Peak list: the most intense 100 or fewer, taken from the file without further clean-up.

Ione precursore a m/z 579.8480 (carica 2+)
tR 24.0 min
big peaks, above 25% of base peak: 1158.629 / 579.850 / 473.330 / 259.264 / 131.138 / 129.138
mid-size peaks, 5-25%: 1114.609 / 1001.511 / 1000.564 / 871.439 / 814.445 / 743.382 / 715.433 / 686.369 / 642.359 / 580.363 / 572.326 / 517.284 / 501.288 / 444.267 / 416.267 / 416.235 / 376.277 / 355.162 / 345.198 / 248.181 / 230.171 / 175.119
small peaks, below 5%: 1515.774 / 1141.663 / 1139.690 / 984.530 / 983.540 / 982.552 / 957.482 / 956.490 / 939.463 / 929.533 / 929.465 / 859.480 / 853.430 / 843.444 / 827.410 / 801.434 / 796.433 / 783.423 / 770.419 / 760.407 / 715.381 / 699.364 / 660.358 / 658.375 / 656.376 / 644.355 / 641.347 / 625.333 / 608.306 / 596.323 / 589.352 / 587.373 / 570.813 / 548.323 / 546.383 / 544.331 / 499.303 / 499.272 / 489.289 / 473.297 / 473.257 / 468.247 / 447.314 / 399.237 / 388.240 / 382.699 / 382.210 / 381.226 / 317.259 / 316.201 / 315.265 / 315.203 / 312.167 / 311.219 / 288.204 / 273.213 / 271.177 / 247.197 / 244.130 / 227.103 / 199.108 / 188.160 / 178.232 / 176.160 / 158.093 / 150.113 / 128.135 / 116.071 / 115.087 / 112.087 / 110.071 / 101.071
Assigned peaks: 376.277 y1 +K[TMT6plex], 473.330 y2 +P, 587.373 y3 +N, 715.433 y5 +GA, 345.198 b1 +[TMT6plex]-D, 444.267 b2 +V, 501.288 b3 +G, 572.326 b4 +A, 686.369 b5 +N, 783.423 b6 +P, 399.237 y6-17^2+, 473.297 a3, 544.331 a4, 658.375 a5, 579.850 p^2+, 230.171 intact tag, 128.135 reporter ion, 129.138 reporter ion, 131.138 reporter ion
Interpretation: [TMT6plex]-DVGANPK[TMT6plex]
Est. probability: 99%
Precursor mass error: +0.4 ppm
Backbone bonds with an ion: 6 of 6
From protein: Isoleucine--tRNA ligase (ileS, Q45477)
Neutral mass: 1157.681 Da

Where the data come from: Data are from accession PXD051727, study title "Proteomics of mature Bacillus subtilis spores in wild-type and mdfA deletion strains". Sample from Bacillus subtilis PY79. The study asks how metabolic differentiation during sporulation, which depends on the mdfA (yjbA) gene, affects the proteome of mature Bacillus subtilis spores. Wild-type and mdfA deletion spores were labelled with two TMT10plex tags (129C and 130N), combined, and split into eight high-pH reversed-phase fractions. Experimental condition: strain: PY79; material: mature spores; extract: high pH reversed-phase peptide fraction; fraction: 3. Peptides were produced with trypsin as the protease. The instrument was Orbitrap Fusion.